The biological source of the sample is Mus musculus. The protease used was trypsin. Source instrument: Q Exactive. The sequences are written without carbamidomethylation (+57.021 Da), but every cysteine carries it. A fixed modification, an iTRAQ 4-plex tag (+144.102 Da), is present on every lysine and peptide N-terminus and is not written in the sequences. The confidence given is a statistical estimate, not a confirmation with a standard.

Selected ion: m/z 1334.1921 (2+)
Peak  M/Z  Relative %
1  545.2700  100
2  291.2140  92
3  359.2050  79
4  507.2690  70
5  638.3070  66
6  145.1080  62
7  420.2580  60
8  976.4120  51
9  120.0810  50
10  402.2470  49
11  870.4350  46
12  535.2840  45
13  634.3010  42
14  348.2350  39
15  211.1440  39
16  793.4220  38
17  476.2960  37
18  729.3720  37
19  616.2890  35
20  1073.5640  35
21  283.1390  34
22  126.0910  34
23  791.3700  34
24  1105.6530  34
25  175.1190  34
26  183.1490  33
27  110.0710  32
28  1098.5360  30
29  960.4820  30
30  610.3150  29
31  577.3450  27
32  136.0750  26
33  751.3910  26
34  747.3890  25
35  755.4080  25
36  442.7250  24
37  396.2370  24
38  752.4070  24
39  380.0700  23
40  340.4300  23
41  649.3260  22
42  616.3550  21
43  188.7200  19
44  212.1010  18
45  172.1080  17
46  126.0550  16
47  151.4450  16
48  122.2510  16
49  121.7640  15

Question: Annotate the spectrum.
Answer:
* 291.2140 = y1
* 420.2580 = y2
* 535.2840 = y3
* 960.4820 = y6
* 1073.5640 = y7
* 359.2050 = b2
* 545.2700 = b4
* 755.4080 = b6
* 870.4350 = b7
* 1098.5360 = b9
* 402.2470 = y2-H2O
* 283.1390 = int(PGQ)
* 136.0750 = imm(Y)
* 145.1080 = whole tag

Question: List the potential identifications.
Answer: VN[Deamidated]GEPLDLDPGQTLIYYVDEK (0.98)

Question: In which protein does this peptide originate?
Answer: Epithelial cell adhesion molecule (Epcam, Q99JW5), residues 236 to 256; it is shared, with other genes numbering 1.

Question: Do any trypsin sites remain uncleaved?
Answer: No.

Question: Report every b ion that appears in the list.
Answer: b2, b4, b6, b7 and b9.